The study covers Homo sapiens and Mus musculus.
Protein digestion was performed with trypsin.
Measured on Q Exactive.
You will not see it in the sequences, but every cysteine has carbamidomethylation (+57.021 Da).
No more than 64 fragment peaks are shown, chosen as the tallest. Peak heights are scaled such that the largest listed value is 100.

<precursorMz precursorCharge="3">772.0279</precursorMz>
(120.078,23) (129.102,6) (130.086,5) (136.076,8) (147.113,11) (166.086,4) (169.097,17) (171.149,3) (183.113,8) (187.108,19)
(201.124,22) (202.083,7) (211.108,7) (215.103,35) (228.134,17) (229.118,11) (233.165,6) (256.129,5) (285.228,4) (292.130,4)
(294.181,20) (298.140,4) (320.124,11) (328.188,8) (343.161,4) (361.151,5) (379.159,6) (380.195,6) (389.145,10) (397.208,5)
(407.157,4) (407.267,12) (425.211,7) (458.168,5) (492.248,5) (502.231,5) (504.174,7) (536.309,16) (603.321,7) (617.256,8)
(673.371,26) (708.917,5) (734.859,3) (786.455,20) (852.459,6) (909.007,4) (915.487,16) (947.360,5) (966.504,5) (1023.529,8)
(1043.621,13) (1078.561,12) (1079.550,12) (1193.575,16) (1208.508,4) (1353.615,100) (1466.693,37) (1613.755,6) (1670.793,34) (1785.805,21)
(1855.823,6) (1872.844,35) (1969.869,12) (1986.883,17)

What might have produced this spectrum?
VDLNSN[+0.9840]GFICDYELHELFK, probable or VDLN[+0.9840]SNGFICDYELHELFK, outside chance
Same sequence; the site is what is uncertain.

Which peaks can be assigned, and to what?
120.08 → Imm-F
129.10 → y(1)-H2O
130.09 → y(1)-NH3
136.08 → Imm-Y
147.11 → y(1)
187.11 → a(2)
201.12 → int(DL-CO)
202.08 → int(NS)
215.10 → b(2)
228.13 → int(LN)
229.12 → int(DL)
294.18 → y(2)
320.12 → int(N[+0.9840]GF)
328.19 → b(3)
343.16 → int(DLN)
380.20 → int(ELH)
407.16 → int(SN[+0.9840]GF)
407.27 → y(3)
425.21 → b(4)-NH3
536.31 → y(4)
673.37 → y(5)
786.46 → y(6)
915.49 → y(7)
1078.56 → y(8)
1193.58 → y(9)
1353.62 → y(10)
1466.69 → y(11)
1613.76 → y(12)
1670.79 → y(13)
1785.81 → y(14)
1855.82 → y(15)-NH3
1872.84 → y(15)
1969.87 → y(16)-NH3
1986.88 → y(16)